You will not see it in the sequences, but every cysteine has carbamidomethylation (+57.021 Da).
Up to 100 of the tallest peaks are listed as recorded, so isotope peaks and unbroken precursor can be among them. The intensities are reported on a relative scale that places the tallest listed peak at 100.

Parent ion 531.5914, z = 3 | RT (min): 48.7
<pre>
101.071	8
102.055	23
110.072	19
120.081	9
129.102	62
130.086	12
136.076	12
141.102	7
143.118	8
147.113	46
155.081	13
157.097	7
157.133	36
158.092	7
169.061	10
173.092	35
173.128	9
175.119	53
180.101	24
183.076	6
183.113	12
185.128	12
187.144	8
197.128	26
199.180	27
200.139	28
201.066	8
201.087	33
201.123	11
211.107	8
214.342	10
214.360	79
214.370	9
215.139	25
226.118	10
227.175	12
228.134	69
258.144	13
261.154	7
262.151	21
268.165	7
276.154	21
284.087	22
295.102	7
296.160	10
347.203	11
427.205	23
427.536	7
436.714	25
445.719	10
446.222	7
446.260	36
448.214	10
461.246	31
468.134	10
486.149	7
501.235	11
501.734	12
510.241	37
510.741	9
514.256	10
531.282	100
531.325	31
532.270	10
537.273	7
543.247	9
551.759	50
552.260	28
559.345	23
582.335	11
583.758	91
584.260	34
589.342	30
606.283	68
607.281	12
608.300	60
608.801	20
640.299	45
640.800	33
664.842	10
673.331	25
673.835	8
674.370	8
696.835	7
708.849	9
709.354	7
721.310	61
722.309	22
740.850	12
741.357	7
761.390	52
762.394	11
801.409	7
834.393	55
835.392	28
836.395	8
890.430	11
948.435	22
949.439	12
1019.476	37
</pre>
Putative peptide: EALLM[Oxidation]EEGDKNATR, firm, 99%
Modified residues: oxidation on M5
Theoretical neutral mass: 1591.7512 Da
Share of listed intensity explained: 39%
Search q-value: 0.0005
Fragment assignments:
* 583.758 = y_10^2
* 608.300 = y_11-64^2
* 175.119 = y_1
* 761.390 = y_7
* 551.759 = y_10-64^2
* 640.299 = y_11^2
* 1019.476 = y_9
* 510.241 = y_9^2
* 173.092 = a_2
* 584.260 = y_10^2 iso1
* 201.087 = b_2
* 640.800 = y_11^2 iso1
* 461.246 = y_4
* 589.342 = y_5
* 552.260 = y_10-64^2 iso1
* 436.714 = y_8-18^2
* 427.205 = y_11^3
* 102.055 = a_1
* 608.801 = y_11-64^2 iso1
* 501.734 = y_9-18^2 iso1
* 347.203 = y_3
* 501.235 = y_9-18^2
* 762.394 = y_7 iso1
* 890.430 = y_8
* 445.719 = y_8^2
* 296.160 = b_3-18
* 664.842 = y_12-64^2
* 510.741 = y_9^2 iso1
* 696.835 = y_12^2
* 158.092 = y_1-17
* 446.222 = y_8^2 iso1
* 427.536 = y_11^3 iso1
* 183.076 = b_2-18

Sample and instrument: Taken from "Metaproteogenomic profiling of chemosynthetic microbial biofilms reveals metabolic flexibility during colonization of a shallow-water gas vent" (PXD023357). Recorded for this sample: organism: microbial mat metagenome (Epsilon- and Gammaproteobacteria); material: filamentous microbial biofilm; setting: shallow-water marine gas vent, about 3 m depth; extract: total protein, Laemmli buffer and urea, in-gel trypsin digest; method: label-free nanoLC-MS/MS, C18, Q Exactive HF, data-dependent acquisition. The proteins had been digested by trypsin.